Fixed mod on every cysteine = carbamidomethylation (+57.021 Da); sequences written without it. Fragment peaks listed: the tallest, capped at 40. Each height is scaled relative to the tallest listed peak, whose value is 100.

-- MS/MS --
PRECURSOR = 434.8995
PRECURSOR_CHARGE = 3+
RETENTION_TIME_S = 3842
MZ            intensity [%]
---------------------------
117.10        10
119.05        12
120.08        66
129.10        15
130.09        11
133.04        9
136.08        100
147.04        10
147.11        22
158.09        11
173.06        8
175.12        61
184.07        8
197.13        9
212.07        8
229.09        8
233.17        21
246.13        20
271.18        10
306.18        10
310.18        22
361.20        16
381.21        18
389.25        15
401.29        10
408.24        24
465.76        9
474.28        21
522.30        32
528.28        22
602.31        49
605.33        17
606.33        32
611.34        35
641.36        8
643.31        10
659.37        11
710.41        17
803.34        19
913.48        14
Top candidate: VCLDREEILR
How sure: 99%
Calculated mass: 1301.6762 Da; Error: +0.4 ppm; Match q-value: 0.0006; Order not fixed by the main ion series: none
Peak identities: 133.04 imm. C(cam); 158.09 y1-NH3; 175.12 y1; 271.18 y2-NH3; 401.29 y3; 408.24 y6++; 465.76 y7++; 522.30 y8++; 528.28 internal REEI; 602.31 y9++; 641.36 y5-H2O; 659.37 y5; 913.48 y7-NH3

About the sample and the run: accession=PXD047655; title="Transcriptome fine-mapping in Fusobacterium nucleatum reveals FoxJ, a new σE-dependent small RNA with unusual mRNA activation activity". The sample originates from Fusobacterium nucleatum subsp. nucleatum ATCC 23726. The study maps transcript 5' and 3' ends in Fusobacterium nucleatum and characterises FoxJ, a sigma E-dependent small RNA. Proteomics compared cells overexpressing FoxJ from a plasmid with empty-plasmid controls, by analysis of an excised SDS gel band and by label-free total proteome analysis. Experimental condition: strain: ATCC 23726; material: cells; genome: NZ_CP028109.1. The sample was digested using trypsin. Acquired on Orbitrap Fusion with HCD.